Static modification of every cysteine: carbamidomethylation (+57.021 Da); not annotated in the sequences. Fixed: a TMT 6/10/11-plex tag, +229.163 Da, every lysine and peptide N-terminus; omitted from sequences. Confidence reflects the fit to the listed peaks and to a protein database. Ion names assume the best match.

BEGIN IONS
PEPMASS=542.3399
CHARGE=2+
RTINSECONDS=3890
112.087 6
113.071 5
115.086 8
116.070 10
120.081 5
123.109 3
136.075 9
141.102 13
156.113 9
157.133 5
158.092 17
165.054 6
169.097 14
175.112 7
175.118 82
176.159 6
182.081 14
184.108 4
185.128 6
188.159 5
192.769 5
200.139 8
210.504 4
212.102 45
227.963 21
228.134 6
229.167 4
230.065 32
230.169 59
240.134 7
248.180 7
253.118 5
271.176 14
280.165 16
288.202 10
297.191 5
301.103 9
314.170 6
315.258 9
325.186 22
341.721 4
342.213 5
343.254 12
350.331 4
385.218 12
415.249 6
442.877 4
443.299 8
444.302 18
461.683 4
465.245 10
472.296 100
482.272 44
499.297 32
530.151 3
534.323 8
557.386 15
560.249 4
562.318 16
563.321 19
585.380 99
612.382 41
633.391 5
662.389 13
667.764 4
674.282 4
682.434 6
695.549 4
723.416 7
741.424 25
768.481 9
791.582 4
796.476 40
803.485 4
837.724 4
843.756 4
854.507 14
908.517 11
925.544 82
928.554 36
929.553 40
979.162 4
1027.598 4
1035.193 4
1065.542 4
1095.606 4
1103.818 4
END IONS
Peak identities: 175.12 y1 +R | 288.20 y2 +I | 499.30 y4 +PN | 612.38 y5 +I | 741.42 y6 +E | 343.25 b1 +L | 472.30 b2 +E | 585.38 b3 +I | 682.43 b4 +P | 796.48 b5 +N | 158.09 y1-17 | 271.18 y2-17 | 385.22 y3-17 | 482.27 y4-17 | 723.42 y6-18 | 315.26 a1 | 444.30 a2 | 557.39 a3 | 768.48 a5 | 184.11 PN-28 internal | 200.14 NI-28 internal | 212.10 PN internal | 228.13 NI internal | 325.19 IPN internal | 112.09 R-17 immonium | 230.17 cleaved tag
Suggested sequence: LEIPNIR
Certainty: 0.98
Alternative assignments: none found
Mods: only the fixed ones
Molecular formula: C46[13C]4H87N12[15N]O13
Calculated monoisotopic mass: 1082.6651 Da
Precursor error: +0.2 ppm
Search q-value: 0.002
Taxon: Drosophila melanogaster
Measured neutral mass: 1082.665 Da
Order not fixed by the main ion series: none

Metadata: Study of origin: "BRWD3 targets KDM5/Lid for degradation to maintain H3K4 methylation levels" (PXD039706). This one is from Drosophila melanogaster. The sample: material: embryos; time: 18-24 h after egg laying; extract: anti-HA immunoprecipitation; mixed conditions: BRWD3-HA IP and Oregon-R control IP, 3 replicates each. Enzyme: trypsin. Acquisition: HCD on Orbitrap Fusion.